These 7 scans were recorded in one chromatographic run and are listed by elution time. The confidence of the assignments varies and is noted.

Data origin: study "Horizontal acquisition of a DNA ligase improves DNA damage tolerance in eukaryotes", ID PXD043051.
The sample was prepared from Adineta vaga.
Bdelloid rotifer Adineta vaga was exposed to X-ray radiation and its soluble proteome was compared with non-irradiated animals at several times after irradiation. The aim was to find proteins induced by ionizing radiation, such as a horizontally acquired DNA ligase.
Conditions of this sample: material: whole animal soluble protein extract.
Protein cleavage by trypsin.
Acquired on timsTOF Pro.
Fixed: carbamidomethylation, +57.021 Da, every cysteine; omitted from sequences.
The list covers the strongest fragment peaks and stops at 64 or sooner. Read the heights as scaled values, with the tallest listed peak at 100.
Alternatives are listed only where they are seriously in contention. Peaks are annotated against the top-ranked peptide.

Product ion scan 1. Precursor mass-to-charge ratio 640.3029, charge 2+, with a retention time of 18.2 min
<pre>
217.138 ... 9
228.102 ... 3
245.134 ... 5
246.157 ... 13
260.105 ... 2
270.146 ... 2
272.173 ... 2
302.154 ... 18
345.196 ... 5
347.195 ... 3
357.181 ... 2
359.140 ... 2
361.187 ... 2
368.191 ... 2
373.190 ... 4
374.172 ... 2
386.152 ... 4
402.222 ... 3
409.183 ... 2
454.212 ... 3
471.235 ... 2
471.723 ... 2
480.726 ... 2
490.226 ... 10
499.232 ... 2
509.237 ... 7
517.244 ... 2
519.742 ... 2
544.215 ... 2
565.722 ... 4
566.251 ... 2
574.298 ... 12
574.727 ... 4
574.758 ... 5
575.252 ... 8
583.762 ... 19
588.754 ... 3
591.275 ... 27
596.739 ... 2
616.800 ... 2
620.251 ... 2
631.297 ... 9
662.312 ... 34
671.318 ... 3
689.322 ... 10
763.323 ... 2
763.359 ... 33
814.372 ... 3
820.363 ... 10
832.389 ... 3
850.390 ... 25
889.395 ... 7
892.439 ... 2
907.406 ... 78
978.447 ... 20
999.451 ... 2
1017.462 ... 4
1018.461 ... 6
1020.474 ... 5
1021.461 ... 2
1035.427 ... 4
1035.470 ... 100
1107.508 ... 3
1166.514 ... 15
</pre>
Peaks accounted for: nothing assigned
What it could be: unidentified

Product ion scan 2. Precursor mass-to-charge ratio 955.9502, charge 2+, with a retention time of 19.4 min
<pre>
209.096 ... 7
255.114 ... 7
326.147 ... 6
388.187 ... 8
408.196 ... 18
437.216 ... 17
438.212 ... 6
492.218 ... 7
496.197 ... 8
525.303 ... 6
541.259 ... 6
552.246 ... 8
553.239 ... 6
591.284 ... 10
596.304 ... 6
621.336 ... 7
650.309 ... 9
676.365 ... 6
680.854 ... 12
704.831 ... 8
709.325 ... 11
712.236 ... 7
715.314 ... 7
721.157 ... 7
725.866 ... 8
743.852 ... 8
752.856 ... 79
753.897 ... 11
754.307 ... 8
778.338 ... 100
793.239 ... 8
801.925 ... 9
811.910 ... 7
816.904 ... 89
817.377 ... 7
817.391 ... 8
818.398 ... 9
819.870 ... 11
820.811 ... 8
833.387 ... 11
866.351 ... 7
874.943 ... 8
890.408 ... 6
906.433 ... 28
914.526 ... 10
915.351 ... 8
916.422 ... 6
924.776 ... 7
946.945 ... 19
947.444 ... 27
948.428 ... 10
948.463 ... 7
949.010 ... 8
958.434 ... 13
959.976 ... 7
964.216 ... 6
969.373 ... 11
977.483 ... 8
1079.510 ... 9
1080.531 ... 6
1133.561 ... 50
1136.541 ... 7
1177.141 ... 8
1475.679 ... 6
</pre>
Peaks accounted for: nothing assigned
What it could be: unknown

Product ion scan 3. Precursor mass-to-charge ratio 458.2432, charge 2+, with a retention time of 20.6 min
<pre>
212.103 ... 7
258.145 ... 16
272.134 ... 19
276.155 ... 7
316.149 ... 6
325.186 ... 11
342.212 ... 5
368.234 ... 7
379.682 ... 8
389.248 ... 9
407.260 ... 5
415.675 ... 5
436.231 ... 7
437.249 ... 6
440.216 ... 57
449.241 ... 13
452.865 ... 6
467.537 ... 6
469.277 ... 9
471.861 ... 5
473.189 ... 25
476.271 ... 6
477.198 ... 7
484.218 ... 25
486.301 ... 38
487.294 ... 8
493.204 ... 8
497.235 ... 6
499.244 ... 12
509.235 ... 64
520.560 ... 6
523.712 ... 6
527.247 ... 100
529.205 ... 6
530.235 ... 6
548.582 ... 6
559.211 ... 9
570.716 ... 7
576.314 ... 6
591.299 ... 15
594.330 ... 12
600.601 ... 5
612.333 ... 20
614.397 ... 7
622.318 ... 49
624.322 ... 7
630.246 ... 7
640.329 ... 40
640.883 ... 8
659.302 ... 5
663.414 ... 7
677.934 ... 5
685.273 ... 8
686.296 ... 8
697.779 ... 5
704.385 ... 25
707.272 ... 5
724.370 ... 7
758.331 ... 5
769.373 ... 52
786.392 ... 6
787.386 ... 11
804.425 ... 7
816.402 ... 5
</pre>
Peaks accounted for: 212.103 b2, 258.145 y2-H2O, 276.155 y2, 316.149 internal-LDS, 325.186 b3, 440.216 b4, 449.241 precursor-H2O 2+, 476.271 y4, 509.235 b5-H2O, 527.247 b5, 591.299 y5, 612.333 a6, 622.318 b6-H2O, 640.329 b6, 704.385 y6, 769.373 b7
What it could be:
- QT[Dehydrated]LDSLEK, 85%
Molecular formula: C39H66N10O15
Explained intensity: 54%
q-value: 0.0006

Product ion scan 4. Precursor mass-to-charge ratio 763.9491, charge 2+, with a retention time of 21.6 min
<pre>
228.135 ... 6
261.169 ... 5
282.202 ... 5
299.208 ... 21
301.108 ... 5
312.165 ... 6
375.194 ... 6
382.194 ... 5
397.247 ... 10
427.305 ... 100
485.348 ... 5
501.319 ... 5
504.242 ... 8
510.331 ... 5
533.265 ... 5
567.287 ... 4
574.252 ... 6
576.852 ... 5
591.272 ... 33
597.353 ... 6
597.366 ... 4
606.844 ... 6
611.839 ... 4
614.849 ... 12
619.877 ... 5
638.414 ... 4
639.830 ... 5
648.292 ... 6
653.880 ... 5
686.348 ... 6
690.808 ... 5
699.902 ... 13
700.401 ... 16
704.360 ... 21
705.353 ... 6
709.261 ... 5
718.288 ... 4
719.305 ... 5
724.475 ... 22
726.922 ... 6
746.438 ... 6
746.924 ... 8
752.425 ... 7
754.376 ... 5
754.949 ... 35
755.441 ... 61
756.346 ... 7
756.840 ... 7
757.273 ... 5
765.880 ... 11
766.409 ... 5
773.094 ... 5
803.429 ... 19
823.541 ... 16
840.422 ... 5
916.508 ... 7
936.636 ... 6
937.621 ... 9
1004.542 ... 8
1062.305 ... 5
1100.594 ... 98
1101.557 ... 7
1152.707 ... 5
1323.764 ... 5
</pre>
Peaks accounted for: 228.135 b2, 375.194 y4, 504.242 y5, 574.252 y6-NH3, 591.272 y6, 686.348 y7-H2O, 704.360 y7, 803.429 y8, 916.508 y9
What it could be:
- NIKPRLVISENGGK picked at isotope +2, 90%
Molecular formula: C66H117N21O20
Explained intensity: 14%
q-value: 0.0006

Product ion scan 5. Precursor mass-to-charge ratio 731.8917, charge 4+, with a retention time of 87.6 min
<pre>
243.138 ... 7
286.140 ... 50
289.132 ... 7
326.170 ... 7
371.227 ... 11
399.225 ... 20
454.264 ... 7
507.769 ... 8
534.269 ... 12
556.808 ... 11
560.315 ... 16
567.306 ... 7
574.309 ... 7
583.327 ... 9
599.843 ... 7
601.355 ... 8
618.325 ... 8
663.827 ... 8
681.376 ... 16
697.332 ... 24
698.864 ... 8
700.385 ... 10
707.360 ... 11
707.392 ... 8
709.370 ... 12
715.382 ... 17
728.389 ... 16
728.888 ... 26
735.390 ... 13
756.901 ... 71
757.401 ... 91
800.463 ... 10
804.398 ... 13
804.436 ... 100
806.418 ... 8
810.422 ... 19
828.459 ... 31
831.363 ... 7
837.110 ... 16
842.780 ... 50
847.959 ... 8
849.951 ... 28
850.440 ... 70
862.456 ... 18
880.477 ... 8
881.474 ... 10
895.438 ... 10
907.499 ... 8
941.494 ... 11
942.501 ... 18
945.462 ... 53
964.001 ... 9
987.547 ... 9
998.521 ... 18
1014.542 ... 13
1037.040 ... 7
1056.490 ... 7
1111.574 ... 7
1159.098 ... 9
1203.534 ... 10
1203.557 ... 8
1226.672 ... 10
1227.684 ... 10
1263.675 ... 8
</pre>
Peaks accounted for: nothing assigned
What it could be: no confident match

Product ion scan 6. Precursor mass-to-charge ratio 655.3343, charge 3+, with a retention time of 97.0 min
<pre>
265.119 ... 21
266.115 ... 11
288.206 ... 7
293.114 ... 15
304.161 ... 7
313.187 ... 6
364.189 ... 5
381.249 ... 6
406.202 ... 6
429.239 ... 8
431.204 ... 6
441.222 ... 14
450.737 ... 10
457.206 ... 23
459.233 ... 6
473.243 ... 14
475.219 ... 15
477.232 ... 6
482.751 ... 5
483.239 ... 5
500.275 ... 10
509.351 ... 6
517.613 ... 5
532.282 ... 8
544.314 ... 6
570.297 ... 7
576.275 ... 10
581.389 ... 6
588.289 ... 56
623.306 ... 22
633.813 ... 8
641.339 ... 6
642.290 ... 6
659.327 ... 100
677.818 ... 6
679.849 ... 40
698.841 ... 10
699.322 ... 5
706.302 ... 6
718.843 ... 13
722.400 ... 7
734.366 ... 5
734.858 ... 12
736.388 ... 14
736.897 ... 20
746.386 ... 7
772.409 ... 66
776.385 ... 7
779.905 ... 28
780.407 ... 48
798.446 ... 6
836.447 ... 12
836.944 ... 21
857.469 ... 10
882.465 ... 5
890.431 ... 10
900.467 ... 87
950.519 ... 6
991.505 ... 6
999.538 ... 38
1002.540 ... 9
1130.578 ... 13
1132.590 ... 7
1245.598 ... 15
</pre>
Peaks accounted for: nothing assigned
What it could be: no peptide assigned

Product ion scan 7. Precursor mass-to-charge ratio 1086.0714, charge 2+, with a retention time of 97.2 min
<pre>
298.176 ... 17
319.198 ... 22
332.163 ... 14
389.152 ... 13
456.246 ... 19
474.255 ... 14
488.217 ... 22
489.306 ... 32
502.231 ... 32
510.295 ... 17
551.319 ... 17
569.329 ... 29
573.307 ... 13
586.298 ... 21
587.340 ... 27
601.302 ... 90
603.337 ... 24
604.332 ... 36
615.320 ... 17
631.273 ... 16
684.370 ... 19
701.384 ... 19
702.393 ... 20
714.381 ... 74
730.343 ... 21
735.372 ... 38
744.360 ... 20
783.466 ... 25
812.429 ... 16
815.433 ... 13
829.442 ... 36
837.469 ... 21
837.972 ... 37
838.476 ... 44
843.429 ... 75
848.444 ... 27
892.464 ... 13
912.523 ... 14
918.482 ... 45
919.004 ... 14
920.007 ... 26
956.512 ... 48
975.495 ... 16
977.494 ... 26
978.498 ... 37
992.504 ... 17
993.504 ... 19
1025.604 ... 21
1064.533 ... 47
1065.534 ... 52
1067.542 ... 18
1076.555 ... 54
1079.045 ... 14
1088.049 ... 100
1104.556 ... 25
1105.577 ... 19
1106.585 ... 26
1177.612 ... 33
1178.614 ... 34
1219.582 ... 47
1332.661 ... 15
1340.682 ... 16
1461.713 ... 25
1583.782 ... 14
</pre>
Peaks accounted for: 298.176 b3-H2O, 319.198 y3, 456.246 b5-H2O, 474.255 b5, 489.306 y5, 569.329 b6-H2O, 587.340 b6, 604.332 y6, 701.384 b7, 702.393 b7 13C, 735.372 y7, 829.442 b8, 848.444 y8, 977.494 y9, 978.498 y9 13C, 992.504 b9, 993.504 b9 13C, 1064.533 y10, 1065.534 y10 13C, 1076.555 precursor-NH3 2+, 1105.577 b10, 1106.585 b10 13C, 1177.612 y11, 1178.614 y11 13C, 1340.682 y12
What it could be:
- LTTASLNQYLSELMDGLTAK picked at isotope +2, 75%
- LTTTGLNQYLSELMDGLTAK picked at isotope +2, 25%
More than one peptide fits the precursor and some of the fragments.